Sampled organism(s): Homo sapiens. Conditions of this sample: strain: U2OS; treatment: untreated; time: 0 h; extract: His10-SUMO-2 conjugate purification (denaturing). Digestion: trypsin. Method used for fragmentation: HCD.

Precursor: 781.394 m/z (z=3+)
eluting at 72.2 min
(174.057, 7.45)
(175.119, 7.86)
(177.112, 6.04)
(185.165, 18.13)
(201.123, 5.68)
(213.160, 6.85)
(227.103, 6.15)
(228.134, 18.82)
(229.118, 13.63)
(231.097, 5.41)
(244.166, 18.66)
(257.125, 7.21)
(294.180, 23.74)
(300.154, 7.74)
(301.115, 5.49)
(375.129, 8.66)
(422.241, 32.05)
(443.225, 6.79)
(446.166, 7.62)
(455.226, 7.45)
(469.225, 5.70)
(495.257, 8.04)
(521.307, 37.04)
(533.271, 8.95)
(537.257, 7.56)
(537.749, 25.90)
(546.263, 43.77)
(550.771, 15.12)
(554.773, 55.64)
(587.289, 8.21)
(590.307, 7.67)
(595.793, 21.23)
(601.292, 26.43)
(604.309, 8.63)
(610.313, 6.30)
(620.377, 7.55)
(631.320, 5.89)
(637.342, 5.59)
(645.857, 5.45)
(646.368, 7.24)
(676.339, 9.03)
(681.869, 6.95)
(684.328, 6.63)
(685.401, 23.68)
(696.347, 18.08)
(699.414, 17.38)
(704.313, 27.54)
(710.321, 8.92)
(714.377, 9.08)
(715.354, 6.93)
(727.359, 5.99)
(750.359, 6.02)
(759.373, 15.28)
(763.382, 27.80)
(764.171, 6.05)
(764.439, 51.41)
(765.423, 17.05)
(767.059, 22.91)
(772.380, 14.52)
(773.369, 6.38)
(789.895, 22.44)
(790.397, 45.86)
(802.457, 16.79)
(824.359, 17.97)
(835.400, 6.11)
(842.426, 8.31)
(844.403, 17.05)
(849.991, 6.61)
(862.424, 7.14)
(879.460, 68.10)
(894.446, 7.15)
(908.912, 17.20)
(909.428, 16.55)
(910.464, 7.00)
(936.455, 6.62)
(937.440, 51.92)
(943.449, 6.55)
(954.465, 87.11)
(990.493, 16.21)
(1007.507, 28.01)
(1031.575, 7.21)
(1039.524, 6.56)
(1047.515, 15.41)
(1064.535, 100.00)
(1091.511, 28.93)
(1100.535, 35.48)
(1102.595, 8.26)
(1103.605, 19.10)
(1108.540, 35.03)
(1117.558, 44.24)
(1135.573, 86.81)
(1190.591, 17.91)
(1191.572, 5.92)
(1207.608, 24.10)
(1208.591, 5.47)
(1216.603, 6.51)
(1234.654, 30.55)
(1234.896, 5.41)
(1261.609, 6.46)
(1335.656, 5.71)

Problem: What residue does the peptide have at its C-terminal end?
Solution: Lysine, K.

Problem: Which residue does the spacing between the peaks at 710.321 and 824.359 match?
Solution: Between the peaks lies a gap of 114.038, matching asparagine (N), for which the residue mass is 114.043.

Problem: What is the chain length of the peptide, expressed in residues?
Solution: 21 residues long.

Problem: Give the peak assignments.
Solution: 294.180 [y2] | 422.241 [y3] | 521.307 [y4] | 620.377 [y5] | 764.439 [y7] | 879.460 [y8] | 1007.507 [y9] | 1064.535 [y10] | 1135.573 [y11] | 1234.654 [y12] | 231.097 [b2] | 710.321 [b6] | 824.359 [b7] | 937.440 [b8] | 469.225 [b8^2] | 1108.540 [b9] | 554.773 [b9^2] | 1207.608 [b10] | 604.309 [b10^2] | 1335.656 [b12] | 789.895 [b14^2] | 862.424 [y8-NH3] | 990.493 [y9-NH3] | 495.257 [y9-H2O^2] | 1047.515 [y10-NH3] | 1117.558 [y11-H2O] | 1091.511 [b9-NH3] | 546.263 [b9-NH3^2] | 1190.591 [b10-NH3] | 595.793 [b10-NH3^2] | 1261.609 [b11-NH3] | 631.320 [b11-NH3^2] | 228.134 [internal-IN] | 257.125 [internal-AGQ] | 301.115 [internal-GQD]

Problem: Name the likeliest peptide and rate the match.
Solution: TENDHINLK(carb)VAGQDGSVVQFK
Confidence: 99%